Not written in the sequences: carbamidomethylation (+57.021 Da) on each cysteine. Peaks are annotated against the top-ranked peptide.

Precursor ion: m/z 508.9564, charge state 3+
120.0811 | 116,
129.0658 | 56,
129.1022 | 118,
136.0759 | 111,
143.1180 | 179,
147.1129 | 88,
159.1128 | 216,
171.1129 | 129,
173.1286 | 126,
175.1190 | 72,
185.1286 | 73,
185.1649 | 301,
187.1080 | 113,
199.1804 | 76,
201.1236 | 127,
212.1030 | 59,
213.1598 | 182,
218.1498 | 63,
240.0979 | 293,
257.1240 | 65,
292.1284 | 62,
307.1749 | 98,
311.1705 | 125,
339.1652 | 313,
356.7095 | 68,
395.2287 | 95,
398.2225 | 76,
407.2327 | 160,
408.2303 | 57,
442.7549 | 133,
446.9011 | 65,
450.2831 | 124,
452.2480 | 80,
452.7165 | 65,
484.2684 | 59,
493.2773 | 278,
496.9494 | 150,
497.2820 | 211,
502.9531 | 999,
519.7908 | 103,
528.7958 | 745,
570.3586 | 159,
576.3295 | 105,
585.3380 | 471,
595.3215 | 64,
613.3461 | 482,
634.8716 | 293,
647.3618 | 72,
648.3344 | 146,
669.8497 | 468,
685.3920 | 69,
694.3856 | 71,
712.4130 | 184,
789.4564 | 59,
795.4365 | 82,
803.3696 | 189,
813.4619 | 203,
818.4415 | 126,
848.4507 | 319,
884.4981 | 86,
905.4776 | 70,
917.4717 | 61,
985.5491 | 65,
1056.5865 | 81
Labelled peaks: {"120.0811": "immonium F", "136.0759": "immonium Y", "173.1286": "int TV-CO", "175.1190": "y(1)", "185.1286": "int IA", "185.1649": "int VI-CO", "201.1236": "int TV", "213.1598": "int VI", "240.0979": "b(2)-NH3", "257.1240": "b(2)", "307.1749": "y(4)++", "339.1652": "b(3)-NH3", "356.7095": "y(5)++", "407.2327": "y(6)++", "442.7549": "y(7)++", "450.2831": "y(3)", "452.2480": "b(4)-NH3", "484.2684": "y(8)-H2O++", "493.2773": "y(8)++", "502.9531": "precursor-H2O+++", "519.7908": "y(9)-H2O++", "528.7958": "y(9)++", "576.3295": "y(10)-H2O++", "585.3380": "y(10)++", "613.3461": "y(4)", "634.8716": "y(11)++", "694.3856": "b(7)-H2O", "795.4365": "b(8)-H2O", "884.4981": "y(7)", "985.5491": "y(8)", "1056.5865": "y(9)"}
Possible identities:
  QQVIATATVYFKR	firm
Molecular formula: C70H113N19O19
Monoisotopic mass: 1523.8460 Da
Mass error: +0.9 ppm
Share of listed intensity explained: 60%
Observed mass: 1523.847 Da

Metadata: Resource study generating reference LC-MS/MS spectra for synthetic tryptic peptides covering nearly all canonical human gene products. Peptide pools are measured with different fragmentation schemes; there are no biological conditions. Experimental condition: run type: standard. For these spectra the fragmentation method was HCD. Origin: chemical peptide synthesis.